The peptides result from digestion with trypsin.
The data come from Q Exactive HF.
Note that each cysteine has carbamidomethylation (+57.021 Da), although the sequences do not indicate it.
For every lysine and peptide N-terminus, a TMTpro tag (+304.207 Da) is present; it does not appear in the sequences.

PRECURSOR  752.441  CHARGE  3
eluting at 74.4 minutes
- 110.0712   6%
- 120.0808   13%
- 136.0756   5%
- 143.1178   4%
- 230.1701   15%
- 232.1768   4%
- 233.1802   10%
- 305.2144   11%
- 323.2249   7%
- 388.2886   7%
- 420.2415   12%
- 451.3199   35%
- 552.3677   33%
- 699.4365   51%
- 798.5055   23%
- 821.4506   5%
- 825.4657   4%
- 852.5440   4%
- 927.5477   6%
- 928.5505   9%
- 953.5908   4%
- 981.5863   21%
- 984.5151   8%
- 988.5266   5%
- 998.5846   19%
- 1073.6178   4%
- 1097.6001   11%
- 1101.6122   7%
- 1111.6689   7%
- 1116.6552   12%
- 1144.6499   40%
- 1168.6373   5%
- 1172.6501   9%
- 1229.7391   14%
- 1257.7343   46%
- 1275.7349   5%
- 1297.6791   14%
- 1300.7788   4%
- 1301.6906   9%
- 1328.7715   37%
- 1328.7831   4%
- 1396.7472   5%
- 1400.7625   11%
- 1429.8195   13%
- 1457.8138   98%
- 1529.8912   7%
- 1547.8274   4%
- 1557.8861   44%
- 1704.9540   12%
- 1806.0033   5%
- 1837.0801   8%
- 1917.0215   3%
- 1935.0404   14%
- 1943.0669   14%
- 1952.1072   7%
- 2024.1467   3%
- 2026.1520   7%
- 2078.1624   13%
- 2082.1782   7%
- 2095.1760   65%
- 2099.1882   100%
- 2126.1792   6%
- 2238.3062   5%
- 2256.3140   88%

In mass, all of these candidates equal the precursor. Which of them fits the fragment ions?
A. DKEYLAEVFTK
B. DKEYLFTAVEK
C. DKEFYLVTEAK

A
Totals of matched b and y ions: 14 for A, 8 for B and 4 for C.

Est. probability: 99%
Ions assigned: 451.3199 is y1; 552.3677 is y2; 699.4365 is y3; 798.5055 is y4; 927.5477 is y5; 998.5846 is y6; 1111.6689 is y7; 420.2415 is b1; 852.5440 is b2; 981.5863 is b3; 1144.6499 is b4; 1257.7343 is b5; 1328.7715 is b6; 1457.8138 is b7; 953.5908 is a3; 1116.6552 is a4; 1229.7391 is a5; 1300.7788 is a6; 1429.8195 is a7; 120.0808 is F immonium; 136.0756 is Y immonium; 305.2144 is tag ion